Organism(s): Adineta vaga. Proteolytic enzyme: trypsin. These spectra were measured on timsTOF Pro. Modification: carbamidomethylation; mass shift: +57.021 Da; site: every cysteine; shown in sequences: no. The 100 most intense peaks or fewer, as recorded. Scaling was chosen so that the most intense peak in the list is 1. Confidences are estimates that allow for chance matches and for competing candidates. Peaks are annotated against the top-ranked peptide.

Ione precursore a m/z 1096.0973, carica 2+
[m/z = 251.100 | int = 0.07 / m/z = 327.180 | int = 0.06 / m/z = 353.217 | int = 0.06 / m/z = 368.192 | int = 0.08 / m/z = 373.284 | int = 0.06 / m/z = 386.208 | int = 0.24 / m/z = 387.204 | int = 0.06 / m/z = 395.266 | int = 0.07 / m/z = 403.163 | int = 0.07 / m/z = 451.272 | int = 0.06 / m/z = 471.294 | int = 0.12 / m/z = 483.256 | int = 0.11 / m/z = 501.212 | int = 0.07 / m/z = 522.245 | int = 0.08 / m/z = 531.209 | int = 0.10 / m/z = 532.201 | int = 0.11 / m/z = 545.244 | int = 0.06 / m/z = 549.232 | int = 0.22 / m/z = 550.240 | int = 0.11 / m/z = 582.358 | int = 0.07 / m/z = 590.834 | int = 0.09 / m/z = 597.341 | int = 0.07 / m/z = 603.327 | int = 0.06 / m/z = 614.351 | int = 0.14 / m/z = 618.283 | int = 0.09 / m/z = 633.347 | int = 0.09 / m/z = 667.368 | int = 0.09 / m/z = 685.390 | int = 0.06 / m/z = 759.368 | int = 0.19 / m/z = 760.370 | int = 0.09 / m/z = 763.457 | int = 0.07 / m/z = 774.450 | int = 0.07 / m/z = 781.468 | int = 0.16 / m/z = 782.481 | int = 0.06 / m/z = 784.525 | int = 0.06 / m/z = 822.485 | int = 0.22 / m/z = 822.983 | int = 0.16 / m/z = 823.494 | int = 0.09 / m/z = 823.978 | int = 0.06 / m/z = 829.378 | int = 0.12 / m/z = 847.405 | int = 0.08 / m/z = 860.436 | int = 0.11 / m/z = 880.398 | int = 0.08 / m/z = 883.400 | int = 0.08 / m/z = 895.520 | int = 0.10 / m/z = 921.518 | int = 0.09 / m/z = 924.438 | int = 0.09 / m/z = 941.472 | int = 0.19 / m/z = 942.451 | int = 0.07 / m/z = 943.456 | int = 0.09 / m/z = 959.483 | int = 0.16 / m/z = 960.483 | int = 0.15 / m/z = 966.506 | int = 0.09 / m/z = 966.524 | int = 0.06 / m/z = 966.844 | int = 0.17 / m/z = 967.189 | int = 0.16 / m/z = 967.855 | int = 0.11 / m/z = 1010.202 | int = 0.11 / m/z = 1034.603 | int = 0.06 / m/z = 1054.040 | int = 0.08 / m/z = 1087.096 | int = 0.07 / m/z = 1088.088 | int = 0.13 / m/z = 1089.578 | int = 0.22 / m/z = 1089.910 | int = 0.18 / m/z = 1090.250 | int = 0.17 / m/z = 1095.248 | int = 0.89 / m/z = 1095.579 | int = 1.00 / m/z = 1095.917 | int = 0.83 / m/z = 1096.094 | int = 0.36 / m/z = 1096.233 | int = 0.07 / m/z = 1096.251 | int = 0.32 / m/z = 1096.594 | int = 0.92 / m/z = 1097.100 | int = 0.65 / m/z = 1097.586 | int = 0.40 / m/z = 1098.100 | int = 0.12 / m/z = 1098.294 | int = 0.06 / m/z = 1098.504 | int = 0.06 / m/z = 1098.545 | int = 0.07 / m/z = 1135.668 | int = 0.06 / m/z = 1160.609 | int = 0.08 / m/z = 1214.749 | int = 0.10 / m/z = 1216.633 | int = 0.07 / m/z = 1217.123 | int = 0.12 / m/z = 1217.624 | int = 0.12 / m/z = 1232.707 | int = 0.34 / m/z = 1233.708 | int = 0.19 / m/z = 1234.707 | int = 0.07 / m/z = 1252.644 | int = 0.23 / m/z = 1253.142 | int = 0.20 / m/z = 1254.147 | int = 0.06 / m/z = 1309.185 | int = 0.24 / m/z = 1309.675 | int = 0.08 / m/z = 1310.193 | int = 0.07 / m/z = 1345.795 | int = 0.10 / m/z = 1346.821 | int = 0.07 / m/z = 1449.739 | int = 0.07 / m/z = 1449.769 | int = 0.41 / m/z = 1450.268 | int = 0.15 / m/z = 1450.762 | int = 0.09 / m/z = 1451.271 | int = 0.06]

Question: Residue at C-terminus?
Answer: K = lysine.

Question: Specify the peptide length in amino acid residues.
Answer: 19 amino acid residues.

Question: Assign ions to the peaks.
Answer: 373.28 [y3 +ILK], 774.45 [y6 +CQI], 921.52 [y7 +F], 1034.60 [y8 +I], 1135.67 [y9 +T], 1232.71 [y10 +P], 1345.80 [y11 +L], 895.52 [y15(2+)], 549.23 [b5], 759.37 [b7 +PL], 959.48 [b9 +SL], 532.20 [b5-NH3], 829.38 [b8-NH3], 941.47 [b9-H2O], 942.45 [b9-NH3], 1252.64 [b12-H2O], 1087.10 [p-H2O(2+)], 1096.09 [p(2+)], 550.24 [b5 isotope], 760.37 [b7 isotope], 960.48 [b9 isotope], 1096.59 [p(2+) isotope], 1097.10 [p(2+) 2nd isotope], 1233.71 [y10 isotope], 1234.71 [y10 2nd isotope]

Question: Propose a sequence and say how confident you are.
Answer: TEGNFPLSLPTIFCQIILK
How sure: 99%
Close rivals: -

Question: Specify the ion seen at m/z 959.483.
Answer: m/z 959.483: b9, the first 9 residues (TEGNFPLSL), charge 1+.

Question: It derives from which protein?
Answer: phosphoinositide phospholipase C (EDS130_LOCUS801, A0A813MRU8, Adineta ricciae), residues 124 to 142 (other genes whose proteins hold it: 7).

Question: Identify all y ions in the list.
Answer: y3, y6, y7, y8, y9, y10, y11 and y15.

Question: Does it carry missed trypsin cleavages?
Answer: No, none.